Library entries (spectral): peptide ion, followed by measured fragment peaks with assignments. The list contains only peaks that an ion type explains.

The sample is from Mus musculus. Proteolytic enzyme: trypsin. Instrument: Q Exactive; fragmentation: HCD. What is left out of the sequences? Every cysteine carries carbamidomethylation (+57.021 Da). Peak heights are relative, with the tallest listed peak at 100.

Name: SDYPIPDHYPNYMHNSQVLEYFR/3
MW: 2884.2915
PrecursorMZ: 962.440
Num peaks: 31
211.144 10 int(PI)
350.145 7 int(PDH)
366.131 15 b3
435.189 3 a4
463.183 33 b4
485.253 8 y3
513.210 13 int(PDHY)
576.266 7 b5
614.294 4 y4
646.824 10 y10++
647.324 10 y10++ 13C
826.442 10 y6
840.732 15 y20+++
895.091 22 y21+++
895.422 40 y21+++ 13C
899.425 21 y14++
954.498 3 y7
956.781 8 precursor-NH3+++
980.957 10 y15++
1041.537 13 y8
1049.490 16 y16++
1088.483 4 b9
1146.533 4 y18-H2O++
1147.011 14 y18-NH3++
1155.531 100 y18++
1203.557 3 y19-NH3++
1260.601 17 y20++
1292.641 13 y10
1423.670 3 y11
1593.673 7 b13
1797.849 16 y14
Posterior probability: 0.99

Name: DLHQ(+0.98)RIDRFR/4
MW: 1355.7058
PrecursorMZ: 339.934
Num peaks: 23
110.072 22 immonium H
112.087 2 immonium R-NH3
120.081 11 immonium F
175.119 12 y1
201.124 41 a2
239.648 13 y3++
282.906 7 y8++++
283.157 6 y8++++ 13C
288.171 4 y6+++
311.178 9 y9++++
311.429 5 y9++++ 13C
322.188 7 y2
326.165 3 b5++
331.186 18 y7+++
335.432 2 precursor-H2O++++
335.681 8 precursor-NH3++++
335.929 3 precursor-NH3++++ 13C
353.702 3 y5++
376.873 100 y8+++
414.568 13 y9+++
487.762 8 y7-NH3++
496.274 4 y7++
556.290 3 y8-NH3++
Posterior probability: 0.95